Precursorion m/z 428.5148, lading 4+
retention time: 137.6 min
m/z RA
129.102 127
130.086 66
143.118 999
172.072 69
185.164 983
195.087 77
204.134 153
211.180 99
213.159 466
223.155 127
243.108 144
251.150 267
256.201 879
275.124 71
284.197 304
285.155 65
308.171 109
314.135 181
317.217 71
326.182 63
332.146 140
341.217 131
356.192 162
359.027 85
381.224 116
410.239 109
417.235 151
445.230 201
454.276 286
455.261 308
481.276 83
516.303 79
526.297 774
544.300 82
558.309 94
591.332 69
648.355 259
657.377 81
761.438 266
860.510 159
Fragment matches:
- 129.102: y1-H2O
- 130.086: y1-NH3
- 143.118: a1
- 172.072: int GN
- 185.164: int IV-CO
- 195.087: int GH
- 204.134: y2
- 213.159: int IV
- 223.155: int HL-CO
- 243.108: int GNA
- 251.150: int HL
- 256.201: a2
- 275.124: int HH
- 284.197: b2
- 285.155: int LGN
- 308.171: int LGH
- 317.217: y3
- 332.146: int GHH
- 341.217: b3
- 356.192: int LGNA
- 381.224: y7^2
- 445.230: int LGHH
- 454.276: y4
- 455.261: b4
- 526.297: b5
- 591.332: y5
- 648.355: y6
- 761.438: y7
- 860.510: y8
Putative peptide: [Carbamidomethyl]-LLGNAIVIVLGHHLGK
Assignment confidence: moderate, 75%
Alternatives: another sequence or form, very weak, 25%

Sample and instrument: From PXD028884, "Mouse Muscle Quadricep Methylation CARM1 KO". Organism of origin: Mus musculus. Urea lysis with sonication, reduction/alkylation, trypsin digestion, C18 desalting; high pH SCX fractions (3 elutions) or PTMScan MMA/ADMA/SDMA immunoaffinity enrichment; nanoLC C18 reversed-phase, positive-mode DDA top-10 on Orbitrap. Experimental condition: material: quadriceps muscle; genotype: CARM1 muscle knockout; extract: monomethyl arginine immunoaffinity enrichment. Proteins were cut into peptides with trypsin. Acquisition: HCD on Q Exactive HF.